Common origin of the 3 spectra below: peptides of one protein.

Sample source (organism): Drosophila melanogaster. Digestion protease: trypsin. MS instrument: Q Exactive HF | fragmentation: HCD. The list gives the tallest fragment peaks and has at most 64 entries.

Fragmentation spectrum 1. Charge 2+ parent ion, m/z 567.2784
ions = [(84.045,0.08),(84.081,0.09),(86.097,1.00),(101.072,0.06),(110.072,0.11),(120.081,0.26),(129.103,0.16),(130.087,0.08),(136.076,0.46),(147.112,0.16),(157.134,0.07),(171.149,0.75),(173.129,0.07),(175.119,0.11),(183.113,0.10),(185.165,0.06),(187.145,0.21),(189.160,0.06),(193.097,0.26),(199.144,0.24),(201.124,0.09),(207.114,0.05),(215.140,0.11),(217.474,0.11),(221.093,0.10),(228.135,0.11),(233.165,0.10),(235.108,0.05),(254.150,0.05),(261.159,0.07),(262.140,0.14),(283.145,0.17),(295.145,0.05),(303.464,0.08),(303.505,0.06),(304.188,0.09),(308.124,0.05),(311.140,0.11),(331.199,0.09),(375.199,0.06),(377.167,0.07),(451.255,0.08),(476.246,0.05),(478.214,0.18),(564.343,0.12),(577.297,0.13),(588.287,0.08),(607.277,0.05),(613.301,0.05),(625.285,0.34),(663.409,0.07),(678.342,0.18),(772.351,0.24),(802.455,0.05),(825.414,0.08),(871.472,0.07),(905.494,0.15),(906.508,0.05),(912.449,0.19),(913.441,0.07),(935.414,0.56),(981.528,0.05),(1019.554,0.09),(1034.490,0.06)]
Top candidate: VVYFFTDDK
Match confidence: high
Labelled peaks:
a2 171.149
y7 935.414
imm Y 136.076
y5 625.285
imm F 120.081
b2 199.144
y6 772.351
y4 478.214
y1-H2O 129.103
y1 147.112
y2 262.140
imm K-NH3 84.081
y1-NH3 130.087
y3 377.167
y8 1034.490
y5-H2O 607.277

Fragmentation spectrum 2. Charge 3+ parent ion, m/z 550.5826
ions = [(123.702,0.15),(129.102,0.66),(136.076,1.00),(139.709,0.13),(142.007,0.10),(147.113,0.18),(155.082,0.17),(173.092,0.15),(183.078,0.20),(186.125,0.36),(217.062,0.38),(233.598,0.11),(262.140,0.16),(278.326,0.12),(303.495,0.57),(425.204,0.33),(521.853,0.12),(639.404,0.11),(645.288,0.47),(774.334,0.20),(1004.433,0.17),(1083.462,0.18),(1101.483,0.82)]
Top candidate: EAYGKPTEEGYYDK
Match confidence: high
Labelled peaks:
imm Y 136.076
y9 1101.483
y1-H2O 129.102
y5 645.288
int GK 186.125
y3 425.204
y6 774.334
b2-H2O 183.078
y1 147.113
y9-H2O 1083.462
y8 1004.433
y2 262.140
a2 173.092

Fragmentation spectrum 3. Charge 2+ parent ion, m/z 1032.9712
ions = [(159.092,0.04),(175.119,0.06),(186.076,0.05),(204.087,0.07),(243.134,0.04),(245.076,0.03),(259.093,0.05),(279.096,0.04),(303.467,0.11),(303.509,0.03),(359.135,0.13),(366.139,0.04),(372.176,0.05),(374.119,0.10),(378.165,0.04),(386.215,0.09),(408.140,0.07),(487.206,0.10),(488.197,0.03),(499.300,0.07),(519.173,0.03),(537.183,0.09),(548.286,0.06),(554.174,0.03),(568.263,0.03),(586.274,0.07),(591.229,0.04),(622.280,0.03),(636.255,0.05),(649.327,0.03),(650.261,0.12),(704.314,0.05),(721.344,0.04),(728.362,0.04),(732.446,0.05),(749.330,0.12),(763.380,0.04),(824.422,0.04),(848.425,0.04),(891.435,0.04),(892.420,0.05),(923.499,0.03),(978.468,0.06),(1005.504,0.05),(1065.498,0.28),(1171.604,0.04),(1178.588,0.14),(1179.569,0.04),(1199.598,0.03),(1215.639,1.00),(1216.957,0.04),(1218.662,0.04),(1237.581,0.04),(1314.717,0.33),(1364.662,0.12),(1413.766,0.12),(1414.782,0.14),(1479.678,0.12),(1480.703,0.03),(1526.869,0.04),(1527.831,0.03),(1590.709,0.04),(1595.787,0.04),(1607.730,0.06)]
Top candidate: GWDVQDWISSYNDLPNR
Match confidence: high
Labelled peaks:
y9 1065.498
y10 1178.588
b3 359.135
y11 1364.662
y12 1479.678
y3 386.215
y4 499.300
y13 1607.730
y8 978.468
y1 175.119
y7 891.435
y13-NH3 1590.709
imm W 159.092
y6 728.362
Probably co-isolated: YDEELVVPIIENTPFER, charge 2, m/z 1032.02; its peaks: b2 279.096, b3 408.140, b4 537.183, y4 548.286, y6 763.380, y7 892.420, y8 1005.504, y10 1215.639, y11 1314.717, y13 1526.869

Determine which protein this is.
Phosphoacetylglucosamine mutase (nst, Q9VTZ4).

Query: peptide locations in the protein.
EAYGKPTEEGYYDK (177-190), VVYFFTDDK (289-297), GWDVQDWISSYNDLPNR (436-452).

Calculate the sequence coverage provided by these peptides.
They cover 40 of 549 residues (7%).